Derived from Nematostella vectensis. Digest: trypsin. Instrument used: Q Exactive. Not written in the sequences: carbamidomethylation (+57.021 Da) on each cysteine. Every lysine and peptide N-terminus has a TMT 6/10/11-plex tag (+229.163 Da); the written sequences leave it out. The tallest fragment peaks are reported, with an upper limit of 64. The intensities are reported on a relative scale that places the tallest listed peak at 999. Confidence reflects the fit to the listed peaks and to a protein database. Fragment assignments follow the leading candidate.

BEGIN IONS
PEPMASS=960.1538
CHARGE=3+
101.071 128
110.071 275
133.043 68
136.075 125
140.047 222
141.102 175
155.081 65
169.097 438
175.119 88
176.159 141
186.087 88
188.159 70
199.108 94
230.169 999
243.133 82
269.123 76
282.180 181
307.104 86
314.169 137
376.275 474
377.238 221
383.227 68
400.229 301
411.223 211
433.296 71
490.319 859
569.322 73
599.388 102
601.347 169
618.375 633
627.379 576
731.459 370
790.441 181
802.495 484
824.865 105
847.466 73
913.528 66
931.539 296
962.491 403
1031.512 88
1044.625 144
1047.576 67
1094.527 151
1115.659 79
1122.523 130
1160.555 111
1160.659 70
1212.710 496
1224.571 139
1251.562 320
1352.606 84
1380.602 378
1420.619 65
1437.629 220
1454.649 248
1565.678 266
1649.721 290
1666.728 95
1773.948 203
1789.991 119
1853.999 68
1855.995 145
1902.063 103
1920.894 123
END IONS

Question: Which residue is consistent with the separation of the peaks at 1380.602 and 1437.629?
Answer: Delta = 57.027; match: glycine (G) (residue mass 57.021).

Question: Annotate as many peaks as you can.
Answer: {"y1 +K": 376.275, "y3 +QN": 618.375, "y4 +L": 731.459, "y5 +A": 802.495, "y6 +E": 931.539, "y7 +L": 1044.625, "y8 +A": 1115.659, "y9 +P": 1212.710, "b1 +F": 377.238, "b2 +L": 490.319, "b3 +H": 627.379, "b4 +Y": 790.441, "b5 +G": 847.466, "b6 +D": 962.491, "b7 +C": 1122.523, "b8 +E": 1251.562, "b9 +E": 1380.602, "b10 +G": 1437.629, "b11 +Q": 1565.678, "b12 +T": 1666.728, "y3-17": 601.347, "y6-18": 913.528, "b12-18(2+)": 824.865, "a3": 599.388, "a7": 1094.527, "a9": 1352.606, "internal PA-28": 141.102, "internal PA": 169.097, "internal GQ": 186.087, "internal TP": 199.108, "internal LE": 243.133, "internal PAL": 282.180, "internal ALE": 314.169, "internal TPAL": 383.227, "internal PALE": 411.223, "immonium Q": 101.071, "immonium H": 110.071, "immonium C(cam)": 133.043, "immonium Y": 136.075, "intact tag": 230.169}

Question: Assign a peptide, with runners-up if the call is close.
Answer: FLHYGDCEEGQTPALEALQNK (prob. 99%)

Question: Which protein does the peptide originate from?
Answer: ELMO domain-containing protein (NEMVEDRAFT_v1g171873, A7SLG8), residues 573 to 593.

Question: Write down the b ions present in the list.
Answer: b1, b2, b3, b4, b5, b6, b7, b8, b9, b10, b11 and b12.

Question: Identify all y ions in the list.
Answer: y1, y3, y4, y5, y6, y7, y8 and y9.